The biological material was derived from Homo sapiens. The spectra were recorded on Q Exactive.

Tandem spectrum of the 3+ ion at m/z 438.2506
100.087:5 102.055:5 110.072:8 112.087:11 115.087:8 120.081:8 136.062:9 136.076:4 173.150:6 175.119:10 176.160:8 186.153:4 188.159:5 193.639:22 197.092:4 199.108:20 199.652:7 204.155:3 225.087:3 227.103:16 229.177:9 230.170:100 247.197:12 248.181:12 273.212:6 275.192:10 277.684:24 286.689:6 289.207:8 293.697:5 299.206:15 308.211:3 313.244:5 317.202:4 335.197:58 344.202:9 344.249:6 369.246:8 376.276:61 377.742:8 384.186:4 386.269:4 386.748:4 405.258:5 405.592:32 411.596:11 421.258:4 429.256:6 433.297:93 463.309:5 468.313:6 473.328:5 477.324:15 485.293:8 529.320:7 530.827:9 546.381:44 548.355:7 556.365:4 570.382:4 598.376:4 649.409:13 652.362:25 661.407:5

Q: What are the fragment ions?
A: 376.28 y1, 433.30 y2, 546.38 y3, 661.41 y4, 386.27 b1, 193.64 b1^2, 384.19 b4^2, 468.31 b2-NH3, 277.68 b3-H3PO4^2, 335.20 b4-H3PO4^2, 405.59 p-H3PO4^3, 112.09 R-NH3 immonium, 230.17 cleaved tag

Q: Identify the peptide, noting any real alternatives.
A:
#1 [TMT6plex]-RVS[Phospho]DLGK[TMT6plex] (99%)